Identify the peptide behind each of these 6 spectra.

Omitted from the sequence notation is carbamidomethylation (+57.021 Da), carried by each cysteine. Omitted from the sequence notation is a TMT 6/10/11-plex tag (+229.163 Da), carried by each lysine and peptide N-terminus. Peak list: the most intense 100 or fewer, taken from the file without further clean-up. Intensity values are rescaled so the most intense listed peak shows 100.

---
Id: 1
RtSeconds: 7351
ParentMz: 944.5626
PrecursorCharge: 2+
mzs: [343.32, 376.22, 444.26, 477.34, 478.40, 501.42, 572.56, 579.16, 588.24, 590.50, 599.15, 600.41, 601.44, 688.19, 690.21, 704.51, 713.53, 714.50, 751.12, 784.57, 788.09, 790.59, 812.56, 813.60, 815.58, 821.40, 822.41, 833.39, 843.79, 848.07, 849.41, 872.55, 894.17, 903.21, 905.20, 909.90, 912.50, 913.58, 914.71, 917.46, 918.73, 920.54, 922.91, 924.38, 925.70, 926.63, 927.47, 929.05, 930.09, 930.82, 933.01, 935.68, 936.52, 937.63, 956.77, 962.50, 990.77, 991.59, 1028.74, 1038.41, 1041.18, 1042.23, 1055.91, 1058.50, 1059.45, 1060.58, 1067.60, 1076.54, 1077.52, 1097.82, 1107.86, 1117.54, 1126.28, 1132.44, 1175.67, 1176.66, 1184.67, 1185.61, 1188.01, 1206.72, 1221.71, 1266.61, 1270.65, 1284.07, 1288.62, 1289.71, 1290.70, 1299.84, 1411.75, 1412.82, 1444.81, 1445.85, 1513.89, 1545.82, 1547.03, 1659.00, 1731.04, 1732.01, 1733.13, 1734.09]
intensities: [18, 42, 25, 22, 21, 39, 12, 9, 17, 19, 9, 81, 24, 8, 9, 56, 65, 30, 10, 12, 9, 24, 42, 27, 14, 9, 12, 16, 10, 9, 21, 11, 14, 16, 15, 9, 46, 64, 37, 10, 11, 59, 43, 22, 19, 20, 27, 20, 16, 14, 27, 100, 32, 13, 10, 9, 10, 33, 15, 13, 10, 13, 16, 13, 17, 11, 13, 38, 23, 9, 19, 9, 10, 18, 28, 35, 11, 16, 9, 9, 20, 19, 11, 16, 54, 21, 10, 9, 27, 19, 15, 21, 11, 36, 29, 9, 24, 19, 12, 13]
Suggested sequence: LTGVIVENENITK, 0.95; or LTGVIVNEENITK, 0.05
Fragment matches for the first candidate:
mz,ion
935.68,prec-H2O^2
600.41,b4
713.53,b5
704.51,y4
1288.62,y9
812.56,b6
376.22,y1
501.42,b3
1076.54,y7
1545.82,y12
714.50,b5 M+1
1175.67,y8
1411.75,b11
813.60,b6 M+1
444.26,b2
601.44,b4 M+1
1077.52,y7 M+1
477.34,y2
1289.71,y9 M+1
590.50,y3
1412.82,b11 M+1
343.32,b1
833.39,y5
1444.81,y11
815.58,y5-H2O
572.56,a4 or y3-H2O
1184.67,b9

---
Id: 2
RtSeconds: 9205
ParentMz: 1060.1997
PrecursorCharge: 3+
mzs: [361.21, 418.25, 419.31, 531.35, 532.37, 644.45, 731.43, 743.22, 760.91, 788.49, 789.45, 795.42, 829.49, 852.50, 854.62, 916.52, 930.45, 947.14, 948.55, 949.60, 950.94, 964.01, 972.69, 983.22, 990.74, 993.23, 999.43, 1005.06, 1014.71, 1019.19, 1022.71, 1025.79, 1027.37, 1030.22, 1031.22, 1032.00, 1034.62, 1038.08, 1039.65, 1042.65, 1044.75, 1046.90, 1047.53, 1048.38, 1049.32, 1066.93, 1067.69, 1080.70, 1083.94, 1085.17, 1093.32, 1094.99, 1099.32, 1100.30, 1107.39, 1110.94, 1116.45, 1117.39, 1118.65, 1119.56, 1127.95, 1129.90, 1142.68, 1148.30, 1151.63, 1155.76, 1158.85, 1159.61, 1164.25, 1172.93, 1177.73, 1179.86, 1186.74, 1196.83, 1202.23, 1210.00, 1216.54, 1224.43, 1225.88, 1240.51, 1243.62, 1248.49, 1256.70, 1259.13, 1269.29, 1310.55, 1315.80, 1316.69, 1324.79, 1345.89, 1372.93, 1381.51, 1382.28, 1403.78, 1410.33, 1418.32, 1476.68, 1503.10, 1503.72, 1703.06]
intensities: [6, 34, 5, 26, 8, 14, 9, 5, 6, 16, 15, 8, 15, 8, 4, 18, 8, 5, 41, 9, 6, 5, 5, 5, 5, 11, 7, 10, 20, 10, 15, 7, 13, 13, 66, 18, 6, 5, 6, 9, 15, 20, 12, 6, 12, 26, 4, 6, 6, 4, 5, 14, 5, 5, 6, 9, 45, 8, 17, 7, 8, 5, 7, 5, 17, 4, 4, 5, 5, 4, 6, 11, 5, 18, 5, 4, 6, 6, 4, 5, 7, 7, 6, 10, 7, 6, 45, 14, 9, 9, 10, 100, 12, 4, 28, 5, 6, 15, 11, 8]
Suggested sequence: ISGNLDSPEGGFDAIMQVAVCGSLIGWR, 0.99
Fragment matches:
mz,ion
1381.51,b25^2
1031.22,b18^2
1315.80,b24-H2O^2
1116.45,b20^2
948.55,y8
418.25,y3
531.35,y4
1066.93,b19^2
916.52,b7
1118.65,y10
788.49,y7
1503.10,b27^2
829.49,b6
644.45,y5
1047.53,y9
1259.13,b23-H2O^2
1019.19,y19^2
731.43,y6
1324.79,b24^2
949.60,y8 M+1
1345.89,y12
930.45,y8-H2O
532.37,y4 M+1
1142.68,b9
1119.56,y10 M+1
1048.38,y9 M+1
361.21,y2
1256.70,b11
990.74,y18^2
419.31,y3 M+1
1403.78,b12

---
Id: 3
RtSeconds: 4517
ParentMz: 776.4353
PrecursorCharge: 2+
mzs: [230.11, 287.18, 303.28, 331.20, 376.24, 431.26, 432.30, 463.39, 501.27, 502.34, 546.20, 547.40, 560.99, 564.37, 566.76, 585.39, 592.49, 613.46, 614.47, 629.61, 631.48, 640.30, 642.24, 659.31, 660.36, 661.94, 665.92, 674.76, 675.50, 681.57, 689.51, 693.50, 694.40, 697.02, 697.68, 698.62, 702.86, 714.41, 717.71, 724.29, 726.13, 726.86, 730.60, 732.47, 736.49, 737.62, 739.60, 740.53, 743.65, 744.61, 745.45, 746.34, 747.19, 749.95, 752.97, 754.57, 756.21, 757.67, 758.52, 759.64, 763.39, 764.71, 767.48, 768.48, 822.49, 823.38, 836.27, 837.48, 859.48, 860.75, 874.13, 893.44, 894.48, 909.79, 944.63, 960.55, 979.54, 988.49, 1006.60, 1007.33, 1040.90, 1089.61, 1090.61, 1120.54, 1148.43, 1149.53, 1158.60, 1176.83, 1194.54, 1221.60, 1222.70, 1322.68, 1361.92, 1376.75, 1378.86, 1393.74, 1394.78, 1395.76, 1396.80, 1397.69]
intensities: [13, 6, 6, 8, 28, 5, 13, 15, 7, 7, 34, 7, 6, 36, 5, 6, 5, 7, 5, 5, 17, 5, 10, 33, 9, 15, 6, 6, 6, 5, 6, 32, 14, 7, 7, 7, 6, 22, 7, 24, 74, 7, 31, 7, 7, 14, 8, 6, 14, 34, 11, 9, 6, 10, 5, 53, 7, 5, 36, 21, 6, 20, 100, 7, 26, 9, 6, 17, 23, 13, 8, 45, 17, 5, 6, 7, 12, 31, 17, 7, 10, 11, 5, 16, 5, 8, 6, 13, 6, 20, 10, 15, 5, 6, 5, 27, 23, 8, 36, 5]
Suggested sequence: TTNIAEETSK, 0.99
Fragment matches:
mz,ion
767.48,prec-H2O^2
893.44,y6
564.37,y3
546.20,b3
659.31,b4
693.50,y4
988.49,b7
730.60,b5
376.24,y1
822.49,y5
859.48,b6
1221.60,y9
631.48,a4
1006.60,y7
894.48,y6 M+1
1120.54,y8
463.39,y2
694.40,y4 M+1
432.30,b2
1089.61,b8
642.24,b4-NH3
1222.70,y9 M+1
660.36,b4 M+1
823.38,y5 M+1
331.20,b1
960.55,a7
303.28,a1
1158.60,b9-H2O
1090.61,b8 M+1

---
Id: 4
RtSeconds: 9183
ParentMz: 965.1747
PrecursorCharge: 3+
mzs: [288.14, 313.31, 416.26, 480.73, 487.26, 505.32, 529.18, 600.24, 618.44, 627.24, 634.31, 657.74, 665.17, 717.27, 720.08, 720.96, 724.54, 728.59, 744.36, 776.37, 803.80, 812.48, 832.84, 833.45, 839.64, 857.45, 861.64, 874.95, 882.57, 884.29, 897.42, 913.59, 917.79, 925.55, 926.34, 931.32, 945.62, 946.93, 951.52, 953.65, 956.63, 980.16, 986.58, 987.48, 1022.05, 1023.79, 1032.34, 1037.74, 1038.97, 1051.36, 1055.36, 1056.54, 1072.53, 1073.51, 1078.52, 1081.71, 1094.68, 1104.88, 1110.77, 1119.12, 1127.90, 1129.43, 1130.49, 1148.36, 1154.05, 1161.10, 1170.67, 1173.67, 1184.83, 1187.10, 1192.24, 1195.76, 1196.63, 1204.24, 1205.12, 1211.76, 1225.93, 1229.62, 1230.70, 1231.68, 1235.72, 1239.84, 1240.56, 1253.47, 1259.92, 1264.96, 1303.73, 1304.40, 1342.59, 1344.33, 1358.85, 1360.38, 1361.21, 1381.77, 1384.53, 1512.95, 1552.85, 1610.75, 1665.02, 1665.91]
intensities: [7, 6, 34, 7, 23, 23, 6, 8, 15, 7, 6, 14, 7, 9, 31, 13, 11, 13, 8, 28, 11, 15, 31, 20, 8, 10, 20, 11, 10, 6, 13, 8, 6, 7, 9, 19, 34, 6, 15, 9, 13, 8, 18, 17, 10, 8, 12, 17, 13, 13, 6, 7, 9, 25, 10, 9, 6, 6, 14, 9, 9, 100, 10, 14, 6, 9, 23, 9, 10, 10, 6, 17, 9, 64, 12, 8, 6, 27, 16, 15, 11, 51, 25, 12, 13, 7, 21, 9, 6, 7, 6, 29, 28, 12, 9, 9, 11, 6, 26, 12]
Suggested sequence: YCMQLSQIQGLIGSVEEQLAQLR, 0.98
Fragment matches:
mz,ion
1204.24,b19^2
1239.84,b20^2
416.26,y3
945.62,b15-H2O^2
720.08,b10^2 or y13-NH3^2
832.84,b12^2
1360.38,b22^2
776.37,b11^2
1229.62,y11
487.26,y4
1303.73,b21^2
861.64,b13^2
986.58,y8
1230.70,y11 M+1
897.42,a5
728.59,y13^2
1381.77,b9
1253.47,b8
857.45,y7
1512.95,y14
600.24,y5
925.55,b5
288.14,y2
1342.59,y12

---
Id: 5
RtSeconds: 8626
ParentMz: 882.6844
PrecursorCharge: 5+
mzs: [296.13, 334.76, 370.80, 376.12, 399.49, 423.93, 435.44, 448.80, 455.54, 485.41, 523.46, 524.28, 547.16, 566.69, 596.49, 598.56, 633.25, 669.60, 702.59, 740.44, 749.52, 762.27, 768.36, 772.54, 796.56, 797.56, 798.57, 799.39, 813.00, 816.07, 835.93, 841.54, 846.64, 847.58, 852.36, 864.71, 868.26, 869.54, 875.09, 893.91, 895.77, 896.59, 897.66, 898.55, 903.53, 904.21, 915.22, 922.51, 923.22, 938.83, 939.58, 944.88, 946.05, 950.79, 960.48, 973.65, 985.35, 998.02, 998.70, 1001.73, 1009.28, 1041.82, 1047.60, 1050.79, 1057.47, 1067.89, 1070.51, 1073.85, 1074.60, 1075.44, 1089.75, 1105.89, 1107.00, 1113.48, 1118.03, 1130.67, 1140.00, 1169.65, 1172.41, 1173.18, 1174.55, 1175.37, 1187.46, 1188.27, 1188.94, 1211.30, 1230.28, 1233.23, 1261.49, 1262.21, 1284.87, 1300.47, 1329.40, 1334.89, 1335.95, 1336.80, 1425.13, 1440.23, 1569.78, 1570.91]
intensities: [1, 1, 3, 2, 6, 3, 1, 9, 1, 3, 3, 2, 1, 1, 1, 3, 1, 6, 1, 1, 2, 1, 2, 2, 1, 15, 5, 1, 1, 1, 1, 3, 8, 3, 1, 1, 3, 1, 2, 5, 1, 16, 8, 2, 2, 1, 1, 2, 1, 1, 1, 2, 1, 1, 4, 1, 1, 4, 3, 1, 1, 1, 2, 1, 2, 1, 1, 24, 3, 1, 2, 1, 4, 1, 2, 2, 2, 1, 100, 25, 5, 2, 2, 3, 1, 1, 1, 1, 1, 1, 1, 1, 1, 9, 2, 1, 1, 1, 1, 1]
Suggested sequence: AIAIAAGVPVVPGTDAPITSLHEAHEFSNTYGFPIIFK, 0.90
Fragment matches:
mz,ion
1172.41,y30^3
1073.85,y27^3
896.59,b8 or y13^2
797.56,b7
448.80,b8^2
846.64,y5
669.60,b5
798.57,b7 M+1
1107.00,y28^3
598.56,b4
423.93,y5^2
370.80,b6^2
523.46,y2
847.58,y5 M+1
485.41,b3
524.28,y2 M+1

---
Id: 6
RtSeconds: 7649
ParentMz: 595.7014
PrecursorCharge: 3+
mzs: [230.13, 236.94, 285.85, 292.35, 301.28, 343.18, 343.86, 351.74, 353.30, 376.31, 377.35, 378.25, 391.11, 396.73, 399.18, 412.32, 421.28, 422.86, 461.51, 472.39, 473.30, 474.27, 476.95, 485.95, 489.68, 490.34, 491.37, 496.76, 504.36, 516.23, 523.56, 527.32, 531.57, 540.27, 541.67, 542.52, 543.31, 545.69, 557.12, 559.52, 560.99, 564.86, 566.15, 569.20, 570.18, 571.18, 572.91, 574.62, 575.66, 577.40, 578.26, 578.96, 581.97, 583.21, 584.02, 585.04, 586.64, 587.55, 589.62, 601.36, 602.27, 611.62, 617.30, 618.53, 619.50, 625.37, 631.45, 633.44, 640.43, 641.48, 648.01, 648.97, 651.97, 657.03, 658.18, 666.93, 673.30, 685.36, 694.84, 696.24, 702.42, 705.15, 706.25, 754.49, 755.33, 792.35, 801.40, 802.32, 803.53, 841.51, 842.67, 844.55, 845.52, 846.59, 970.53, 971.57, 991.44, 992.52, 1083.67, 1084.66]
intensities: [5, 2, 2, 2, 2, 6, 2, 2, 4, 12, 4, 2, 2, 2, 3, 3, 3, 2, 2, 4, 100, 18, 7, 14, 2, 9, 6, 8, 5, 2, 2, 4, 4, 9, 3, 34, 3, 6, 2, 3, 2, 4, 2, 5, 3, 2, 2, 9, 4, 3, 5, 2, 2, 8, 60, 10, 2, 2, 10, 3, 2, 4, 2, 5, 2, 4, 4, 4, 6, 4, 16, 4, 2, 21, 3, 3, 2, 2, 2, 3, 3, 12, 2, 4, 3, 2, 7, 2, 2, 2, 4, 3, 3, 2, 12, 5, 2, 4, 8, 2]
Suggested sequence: IIAINSELTQPK, 0.99
Fragment matches:
mz,ion
473.30,y2
584.02,b9-H2O^2
542.52,b8^2
657.03,b10^2
474.27,y2 M+1
648.01,b10-H2O^2
485.95,b7^2
970.53,b7
376.31,y1
705.15,b11^2
589.62,prec-H2O^3
1083.67,b8
343.18,b1
640.43,b4
971.57,b7 M+1
377.35,y1 M+1
754.49,b5
527.32,b3
601.36,y3
702.42,y4
841.51,b6
516.23,y7^2
1084.66,b8 M+1
602.27,y3 M+1

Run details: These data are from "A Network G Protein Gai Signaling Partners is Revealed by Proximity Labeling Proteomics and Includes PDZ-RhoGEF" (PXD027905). The material is from Homo sapiens. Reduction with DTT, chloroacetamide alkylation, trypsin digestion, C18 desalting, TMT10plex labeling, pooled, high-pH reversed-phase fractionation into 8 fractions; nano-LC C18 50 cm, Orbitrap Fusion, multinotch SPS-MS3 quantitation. The protein sample was treated with trypsin for digestion. The measurements used Orbitrap Fusion as the mass spectrometer and CID for fragmentation. Fragment masses are of low resolution, good to about 0.5 m/z.